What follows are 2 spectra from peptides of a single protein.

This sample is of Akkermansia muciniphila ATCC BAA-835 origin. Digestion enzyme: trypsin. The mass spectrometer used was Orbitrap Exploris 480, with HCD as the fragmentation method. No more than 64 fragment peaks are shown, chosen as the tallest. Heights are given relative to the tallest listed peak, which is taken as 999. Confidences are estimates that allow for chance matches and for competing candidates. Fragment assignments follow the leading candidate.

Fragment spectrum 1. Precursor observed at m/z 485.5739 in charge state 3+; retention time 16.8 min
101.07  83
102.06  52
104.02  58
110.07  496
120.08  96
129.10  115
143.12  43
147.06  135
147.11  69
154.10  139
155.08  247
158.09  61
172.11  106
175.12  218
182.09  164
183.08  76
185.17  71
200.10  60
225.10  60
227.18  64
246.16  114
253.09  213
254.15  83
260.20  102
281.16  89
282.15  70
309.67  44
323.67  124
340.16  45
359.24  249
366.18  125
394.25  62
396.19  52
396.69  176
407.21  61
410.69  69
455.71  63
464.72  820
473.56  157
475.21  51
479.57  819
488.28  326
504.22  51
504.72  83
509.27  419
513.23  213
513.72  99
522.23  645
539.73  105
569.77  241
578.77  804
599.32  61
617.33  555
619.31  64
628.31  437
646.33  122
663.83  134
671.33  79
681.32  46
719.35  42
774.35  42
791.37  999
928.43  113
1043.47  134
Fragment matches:
101.07 a(1)
102.06 imm E
110.07 imm H
158.09 y(1)-NH3
172.11 a(2)
175.12 y(1)
182.09 b(2)-H2O
183.08 b(2)-NH3
200.10 b(2)
225.10 internal DH-CO
246.16 y(2)
253.09 internal DH
281.16 b(3)-H2O
282.15 b(3)-NH3
323.67 b(6)-H2O++
359.24 y(3)
366.18 internal LDH
394.25 b(4)-H2O
396.19 y(6)++
410.69 b(7)-H2O++
455.71 y(7)-H2O++
464.72 y(7)++
475.21 b(8)-H2O++
479.57 p-H2O+++
488.28 y(4)
509.27 b(5)-H2O
513.23 y(8)-H2O++
513.72 y(8)-NH3++
522.23 y(8)++
539.73 b(9)-H2O++
569.77 y(9)-H2O++
578.77 y(9)++
599.32 y(5)-H2O
617.33 y(5)
628.31 y(10)++
646.33 b(6)-H2O
663.83 y(11)++
774.35 y(6)-NH3
791.37 y(6)
928.43 y(7)
1043.47 y(8)
Proposed peptides:
1. QAVLDHC[Propionamide]EELAR	90%

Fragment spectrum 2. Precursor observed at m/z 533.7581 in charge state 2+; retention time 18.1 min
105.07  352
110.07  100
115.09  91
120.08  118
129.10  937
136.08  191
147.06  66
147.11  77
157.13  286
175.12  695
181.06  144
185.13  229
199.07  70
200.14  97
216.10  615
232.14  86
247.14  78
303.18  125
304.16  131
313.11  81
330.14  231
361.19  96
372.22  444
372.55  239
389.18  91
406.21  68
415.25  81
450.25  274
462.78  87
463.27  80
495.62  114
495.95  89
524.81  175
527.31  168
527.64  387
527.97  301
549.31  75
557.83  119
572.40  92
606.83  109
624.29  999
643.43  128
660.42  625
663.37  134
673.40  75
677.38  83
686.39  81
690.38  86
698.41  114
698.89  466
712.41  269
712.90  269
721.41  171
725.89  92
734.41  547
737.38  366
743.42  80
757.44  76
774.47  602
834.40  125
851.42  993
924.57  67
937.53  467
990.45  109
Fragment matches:
120.08 imm F
175.12 y(1)
199.07 b(2)-NH3
216.10 b(2)
232.14 y(2)
303.18 y(3)
313.11 b(3)-NH3
330.14 b(3)
450.25 y(4)
624.29 y(5)
737.38 y(6)
834.40 y(7)-NH3
851.42 y(7)
Proposed peptides:
1. SQNIC[Propionamide]FAGR	90%

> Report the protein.
Proline--tRNA ligase (proS, B2UL92).

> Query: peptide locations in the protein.
SQNICFAGR (256-264), QAVLDHCEELAR (320-331).

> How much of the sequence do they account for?
21 out of 506 residues (4%).